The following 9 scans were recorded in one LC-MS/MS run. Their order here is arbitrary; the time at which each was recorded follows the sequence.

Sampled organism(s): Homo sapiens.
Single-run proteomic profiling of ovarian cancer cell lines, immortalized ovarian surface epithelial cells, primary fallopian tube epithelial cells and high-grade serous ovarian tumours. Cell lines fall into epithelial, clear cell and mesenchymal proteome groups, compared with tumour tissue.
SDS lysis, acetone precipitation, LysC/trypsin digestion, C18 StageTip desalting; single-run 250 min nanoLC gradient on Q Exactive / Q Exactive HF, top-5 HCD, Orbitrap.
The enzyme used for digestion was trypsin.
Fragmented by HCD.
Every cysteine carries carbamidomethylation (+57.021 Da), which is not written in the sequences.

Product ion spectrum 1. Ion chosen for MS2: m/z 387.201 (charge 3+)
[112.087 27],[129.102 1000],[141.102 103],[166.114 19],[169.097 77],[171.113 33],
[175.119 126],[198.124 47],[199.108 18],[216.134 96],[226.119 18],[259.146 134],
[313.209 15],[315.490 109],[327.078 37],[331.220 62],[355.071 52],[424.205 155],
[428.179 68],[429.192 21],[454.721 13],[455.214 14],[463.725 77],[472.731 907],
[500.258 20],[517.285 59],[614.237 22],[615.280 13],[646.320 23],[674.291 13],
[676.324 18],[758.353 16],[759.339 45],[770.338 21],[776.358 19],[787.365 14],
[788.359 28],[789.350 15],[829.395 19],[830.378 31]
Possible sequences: {"SKPAGSDGERR": "almost certain, 99%"}
Fragment assignments:
[112.087 27] imm R-NH3,[129.102 1000] ?,[141.102 103] internal-PA-CO,[166.114 19] y2^2,[169.097 77] internal-PA,[171.113 33] ?,
[175.119 126] y1,[198.124 47] b2-H2O,[199.108 18] b2-NH3,[216.134 96] b2,[226.119 18] internal-PAG,[259.146 134] y4^2,
[313.209 15] y2-H2O,[315.490 109] y9^3,[327.078 37] ?,[331.220 62] y2,[355.071 52] ?,[424.205 155] y8^2,
[428.179 68] internal-PAGSD,[429.192 21] ?,[454.721 13] ?,[455.214 14] ?,[463.725 77] y9-H2O^2,[472.731 907] y9^2,
[500.258 20] y4-NH3,[517.285 59] y4,[614.237 22] ?,[615.280 13] y5-NH3,[646.320 23] ?,[674.291 13] ?,
[676.324 18] ?,[758.353 16] y7-H2O,[759.339 45] y7-NH3,[770.338 21] ?,[776.358 19] y7,[787.365 14] ?,
[788.359 28] ?,[789.350 15] ?,[829.395 19] y8-H2O,[830.378 31] y8-NH3
RT: 12.8 min

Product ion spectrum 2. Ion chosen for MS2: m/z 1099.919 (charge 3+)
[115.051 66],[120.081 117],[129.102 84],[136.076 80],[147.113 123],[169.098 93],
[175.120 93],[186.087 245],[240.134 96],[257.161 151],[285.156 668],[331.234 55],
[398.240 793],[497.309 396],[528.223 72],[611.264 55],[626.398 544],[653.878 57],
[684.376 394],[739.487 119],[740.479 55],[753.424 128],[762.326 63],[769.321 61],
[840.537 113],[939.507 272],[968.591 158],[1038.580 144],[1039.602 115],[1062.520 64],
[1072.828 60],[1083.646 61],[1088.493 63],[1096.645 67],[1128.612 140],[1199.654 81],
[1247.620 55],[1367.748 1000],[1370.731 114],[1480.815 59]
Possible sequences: {"[Carbamyl]-AAVLVQQWVSYADTELIPAACGATLPALGLR": "almost certain, 99%"}
Fragment assignments:
[115.051 66] b1,[120.081 117] ?,[129.102 84] ?,[136.076 80] imm Y,[147.113 123] ?,[169.098 93] internal-PA,
[175.120 93] y1,[186.087 245] b2,[240.134 96] internal-PAA,[257.161 151] a3,[285.156 668] b3,[331.234 55] ?,
[398.240 793] b4,[497.309 396] b5,[528.223 72] internal-PAACGA,[611.264 55] ?,[626.398 544] y6,[653.878 57] ?,
[684.376 394] y14^2,[739.487 119] y7,[740.479 55] ?,[753.424 128] b7,[762.326 63] ?,[769.321 61] ?,
[840.537 113] y8,[939.507 272] b8,[968.591 158] y10,[1038.580 144] b9,[1039.602 115] ?,[1062.520 64] ?,
[1072.828 60] ?,[1083.646 61] ?,[1088.493 63] ?,[1096.645 67] ?,[1128.612 140] y11,[1199.654 81] y12,
[1247.620 55] ?,[1367.748 1000] y14,[1370.731 114] ?,[1480.815 59] y15
RT: 259.6 min

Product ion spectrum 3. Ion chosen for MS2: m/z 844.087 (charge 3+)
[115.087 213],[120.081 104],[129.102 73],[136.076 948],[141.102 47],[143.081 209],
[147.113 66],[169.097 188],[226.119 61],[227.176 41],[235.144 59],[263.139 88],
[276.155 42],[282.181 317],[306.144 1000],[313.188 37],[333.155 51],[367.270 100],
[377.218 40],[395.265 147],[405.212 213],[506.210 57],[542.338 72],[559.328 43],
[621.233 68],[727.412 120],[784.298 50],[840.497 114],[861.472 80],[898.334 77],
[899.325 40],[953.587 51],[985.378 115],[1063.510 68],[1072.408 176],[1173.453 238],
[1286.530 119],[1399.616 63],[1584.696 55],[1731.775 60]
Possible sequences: {"[Carbamyl]-VYVPALIFGQLLTSSNYDDDEK": "almost certain, 99%"}
Fragment assignments:
[115.087 213] a1,[120.081 104] imm F,[129.102 73] y1-H2O,[136.076 948] imm Y,[141.102 47] internal-PA-CO,[143.081 209] b1,
[147.113 66] y1,[169.097 188] internal-PA,[226.119 61] ?,[227.176 41] internal-LI,[235.144 59] internal-YV-CO,[263.139 88] internal-YV,
[276.155 42] y2,[282.181 317] internal-PAL,[306.144 1000] b2,[313.188 37] ?,[333.155 51] internal-FGQ,[367.270 100] ?,
[377.218 40] a3,[395.265 147] internal-PALI,[405.212 213] b3,[506.210 57] y4,[542.338 72] ?,[559.328 43] ?,
[621.233 68] y5,[727.412 120] ?,[784.298 50] y6,[840.497 114] ?,[861.472 80] ?,[898.334 77] y7,
[899.325 40] ?,[953.587 51] ?,[985.378 115] y8,[1063.510 68] y19^2,[1072.408 176] y9,[1173.453 238] y10,
[1286.530 119] y11,[1399.616 63] y12,[1584.696 55] y14,[1731.775 60] y15
RT: 258.2 min

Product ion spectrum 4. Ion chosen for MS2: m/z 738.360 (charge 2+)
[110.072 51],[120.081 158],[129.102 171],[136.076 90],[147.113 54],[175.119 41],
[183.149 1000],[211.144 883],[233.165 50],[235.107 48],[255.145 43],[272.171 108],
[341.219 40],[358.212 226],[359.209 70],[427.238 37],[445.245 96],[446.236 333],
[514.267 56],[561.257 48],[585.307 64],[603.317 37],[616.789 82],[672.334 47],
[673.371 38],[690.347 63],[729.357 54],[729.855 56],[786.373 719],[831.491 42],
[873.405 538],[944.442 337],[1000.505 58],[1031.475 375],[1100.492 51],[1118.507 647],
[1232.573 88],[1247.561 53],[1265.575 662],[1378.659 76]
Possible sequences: {"PLFSSASPQDSSPR": "almost certain, 99%"}
Fragment assignments:
[110.072 51] ?,[120.081 158] imm F,[129.102 171] ?,[136.076 90] ?,[147.113 54] ?,[175.119 41] y1,
[183.149 1000] a2,[211.144 883] b2,[233.165 50] ?,[235.107 48] internal-FS,[255.145 43] y2-NH3,[272.171 108] y2,
[341.219 40] ?,[358.212 226] b3,[359.209 70] ?,[427.238 37] b4-H2O,[445.245 96] b4,[446.236 333] y4,
[514.267 56] b5-H2O,[561.257 48] y5,[585.307 64] b6-H2O,[603.317 37] b6,[616.789 82] ?,[672.334 47] b7-H2O,
[673.371 38] ?,[690.347 63] b7,[729.357 54] parent-H2O^2,[729.855 56] parent-H2O^2 isotope,[786.373 719] y7,[831.491 42] ?,
[873.405 538] y8,[944.442 337] y9,[1000.505 58] ?,[1031.475 375] y10,[1100.492 51] b11-NH3,[1118.507 647] y11,
[1232.573 88] ?,[1247.561 53] y12-H2O,[1265.575 662] y12,[1378.659 76] y13
RT: 102.1 min

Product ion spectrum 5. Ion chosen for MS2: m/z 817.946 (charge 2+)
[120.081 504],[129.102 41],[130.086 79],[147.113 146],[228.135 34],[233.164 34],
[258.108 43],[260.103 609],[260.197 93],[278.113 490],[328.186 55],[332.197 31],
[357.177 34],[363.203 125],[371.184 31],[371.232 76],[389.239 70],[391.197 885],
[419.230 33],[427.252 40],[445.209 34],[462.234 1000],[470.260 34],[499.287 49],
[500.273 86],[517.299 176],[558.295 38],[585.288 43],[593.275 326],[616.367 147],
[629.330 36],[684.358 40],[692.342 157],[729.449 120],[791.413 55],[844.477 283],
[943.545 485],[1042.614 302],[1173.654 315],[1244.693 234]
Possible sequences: {"[Carbamyl]-SFLAMVVDIVQELK": "almost certain, 99%"}
Fragment assignments:
[120.081 504] imm F,[129.102 41] y1-H2O,[130.086 79] y1-NH3,[147.113 146] y1,[228.135 34] internal-VQ,[233.164 34] ?,
[258.108 43] internal-QE,[260.103 609] b2-H2O,[260.197 93] y2,[278.113 490] b2,[328.186 55] internal-VDI,[332.197 31] internal-FLA,
[357.177 34] internal-VQE,[363.203 125] a3,[371.184 31] ?,[371.232 76] y3-H2O,[389.239 70] y3,[391.197 885] b3,
[419.230 33] ?,[427.252 40] internal-VVDI,[445.209 34] internal-MVVD,[462.234 1000] b4,[470.260 34] internal-IVQE,[499.287 49] y4-H2O,
[500.273 86] y4-NH3,[517.299 176] y4,[558.295 38] ?,[585.288 43] ?,[593.275 326] b5,[616.367 147] y5,
[629.330 36] ?,[684.358 40] ?,[692.342 157] b6,[729.449 120] y6,[791.413 55] b7,[844.477 283] y7,
[943.545 485] y8,[1042.614 302] y9,[1173.654 315] y10,[1244.693 234] y11
RT: 262.0 min

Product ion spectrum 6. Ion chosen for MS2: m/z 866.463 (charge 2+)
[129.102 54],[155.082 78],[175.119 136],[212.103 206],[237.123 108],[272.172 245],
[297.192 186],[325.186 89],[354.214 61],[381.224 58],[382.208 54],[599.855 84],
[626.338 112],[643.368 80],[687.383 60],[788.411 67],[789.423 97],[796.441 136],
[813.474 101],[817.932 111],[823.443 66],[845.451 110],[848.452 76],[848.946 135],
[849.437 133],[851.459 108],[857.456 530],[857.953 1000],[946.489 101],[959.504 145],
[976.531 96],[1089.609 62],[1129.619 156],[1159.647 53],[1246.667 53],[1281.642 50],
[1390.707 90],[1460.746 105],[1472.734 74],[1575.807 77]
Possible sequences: {"PGGLGSSSLYGLGASRPR": "almost certain, 99%"}
Fragment assignments:
[129.102 54] ?,[155.082 78] b2,[175.119 136] y1,[212.103 206] b3,[237.123 108] ?,[272.172 245] y2,
[297.192 186] a4,[325.186 89] b4,[354.214 61] a5,[381.224 58] ?,[382.208 54] b5,[599.855 84] ?,
[626.338 112] y6-NH3,[643.368 80] y6,[687.383 60] ?,[788.411 67] ?,[789.423 97] y16^2,[796.441 136] y8-NH3,
[813.474 101] y8,[817.932 111] y17^2,[823.443 66] ?,[845.451 110] ?,[848.452 76] ?,[848.946 135] ?,
[849.437 133] ?,[851.459 108] ?,[857.456 530] parent-H2O^2,[857.953 1000] parent-NH3^2,[946.489 101] ?,[959.504 145] y9-NH3,
[976.531 96] y9,[1089.609 62] y10,[1129.619 156] ?,[1159.647 53] ?,[1246.667 53] y12-NH3,[1281.642 50] ?,
[1390.707 90] y14-NH3,[1460.746 105] b16,[1472.734 74] ?,[1575.807 77] ?
RT: 134.2 min

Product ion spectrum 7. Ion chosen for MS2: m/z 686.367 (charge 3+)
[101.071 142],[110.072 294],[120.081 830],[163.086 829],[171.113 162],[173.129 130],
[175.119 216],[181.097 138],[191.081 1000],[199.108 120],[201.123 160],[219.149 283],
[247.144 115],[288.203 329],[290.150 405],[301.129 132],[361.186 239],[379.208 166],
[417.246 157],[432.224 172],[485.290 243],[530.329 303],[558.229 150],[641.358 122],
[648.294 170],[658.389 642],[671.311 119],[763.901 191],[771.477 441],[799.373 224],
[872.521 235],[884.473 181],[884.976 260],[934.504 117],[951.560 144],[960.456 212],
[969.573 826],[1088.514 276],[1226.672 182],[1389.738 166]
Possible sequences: {"[Carbamyl]-FVAAVHYEQPTIQIELR": "almost certain, 99%"}
Fragment assignments:
[101.071 142] imm Q,[110.072 294] imm H,[120.081 830] imm F,[163.086 829] a1,[171.113 162] internal-VA,[173.129 130] ?,
[175.119 216] y1,[181.097 138] internal-PT-H2O,[191.081 1000] b1,[199.108 120] internal-PT,[201.123 160] ?,[219.149 283] ?,
[247.144 115] ?,[288.203 329] y2,[290.150 405] b2,[301.129 132] internal-HY,[361.186 239] b3,[379.208 166] internal-AAVH,
[417.246 157] y3,[432.224 172] b4,[485.290 243] y8^2,[530.329 303] y4,[558.229 150] internal-HYEQ,[641.358 122] y5-NH3,
[648.294 170] ?,[658.389 642] y5,[671.311 119] ?,[763.901 191] y12^2,[771.477 441] y6,[799.373 224] ?,
[872.521 235] y7,[884.473 181] y15^2,[884.976 260] y15^2 isotope,[934.504 117] ?,[951.560 144] y8-H2O,[960.456 212] b8,
[969.573 826] y8,[1088.514 276] b9,[1226.672 182] y10,[1389.738 166] y11
RT: 232.2 min

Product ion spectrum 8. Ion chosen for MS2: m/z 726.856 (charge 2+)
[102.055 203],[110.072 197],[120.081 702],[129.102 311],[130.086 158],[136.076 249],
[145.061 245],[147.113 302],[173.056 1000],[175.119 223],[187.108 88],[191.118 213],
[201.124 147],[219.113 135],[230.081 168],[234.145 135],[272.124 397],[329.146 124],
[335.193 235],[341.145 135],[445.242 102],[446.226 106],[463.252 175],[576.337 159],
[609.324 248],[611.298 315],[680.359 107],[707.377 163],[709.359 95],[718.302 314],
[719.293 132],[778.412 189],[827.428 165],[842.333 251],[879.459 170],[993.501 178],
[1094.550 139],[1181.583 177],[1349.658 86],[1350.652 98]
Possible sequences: {"[Carbamyl]-EVSTNTAMIQTSK": "almost certain, 99%"}
Fragment assignments:
[102.055 203] imm E,[110.072 197] ?,[120.081 702] ?,[129.102 311] y1-H2O,[130.086 158] y1-NH3,[136.076 249] ?,
[145.061 245] a1,[147.113 302] y1,[173.056 1000] b1,[175.119 223] ?,[187.108 88] internal-VS,[191.118 213] ?,
[201.124 147] ?,[219.113 135] ?,[230.081 168] ?,[234.145 135] y2,[272.124 397] b2,[329.146 124] ?,
[335.193 235] y3,[341.145 135] b3-H2O,[445.242 102] y4-H2O,[446.226 106] y4-NH3,[463.252 175] y4,[576.337 159] y5,
[609.324 248] ?,[611.298 315] ?,[680.359 107] ?,[707.377 163] y6,[709.359 95] ?,[718.302 314] ?,
[719.293 132] ?,[778.412 189] y7,[827.428 165] ?,[842.333 251] ?,[879.459 170] y8,[993.501 178] y9,
[1094.550 139] y10,[1181.583 177] y11,[1349.658 86] ?,[1350.652 98] ?
RT: 112.6 min

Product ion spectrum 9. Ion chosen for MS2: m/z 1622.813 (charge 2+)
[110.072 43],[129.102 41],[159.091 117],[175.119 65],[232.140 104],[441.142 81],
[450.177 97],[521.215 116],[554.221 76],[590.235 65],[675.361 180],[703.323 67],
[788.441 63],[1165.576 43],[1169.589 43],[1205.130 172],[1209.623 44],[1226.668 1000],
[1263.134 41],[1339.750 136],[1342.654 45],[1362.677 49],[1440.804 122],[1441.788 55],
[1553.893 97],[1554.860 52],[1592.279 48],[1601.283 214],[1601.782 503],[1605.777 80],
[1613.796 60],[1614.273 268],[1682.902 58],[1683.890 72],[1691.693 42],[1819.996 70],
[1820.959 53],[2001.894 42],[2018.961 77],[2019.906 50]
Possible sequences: {"[Carbamyl]-GYWASLDASTQTTHELTIPNNLIGCIIGR": "almost certain, 99%"}
Fragment assignments:
[110.072 43] imm H,[129.102 41] ?,[159.091 117] imm W,[175.119 65] y1,[232.140 104] y2,[441.142 81] ?,
[450.177 97] b3,[521.215 116] b4,[554.221 76] ?,[590.235 65] b5-H2O,[675.361 180] y6,[703.323 67] b6-H2O,
[788.441 63] y7,[1165.576 43] ?,[1169.589 43] ?,[1205.130 172] y22^2,[1209.623 44] y11-NH3,[1226.668 1000] y11,
[1263.134 41] ?,[1339.750 136] y12,[1342.654 45] ?,[1362.677 49] ?,[1440.804 122] y13,[1441.788 55] ?,
[1553.893 97] y14,[1554.860 52] ?,[1592.279 48] ?,[1601.283 214] ?,[1601.782 503] ?,[1605.777 80] ?,
[1613.796 60] parent-H2O^2,[1614.273 268] parent-NH3^2,[1682.902 58] y15,[1683.890 72] ?,[1691.693 42] ?,[1819.996 70] y16,
[1820.959 53] ?,[2001.894 42] b18-NH3,[2018.961 77] b18,[2019.906 50] ?
RT: 247.9 min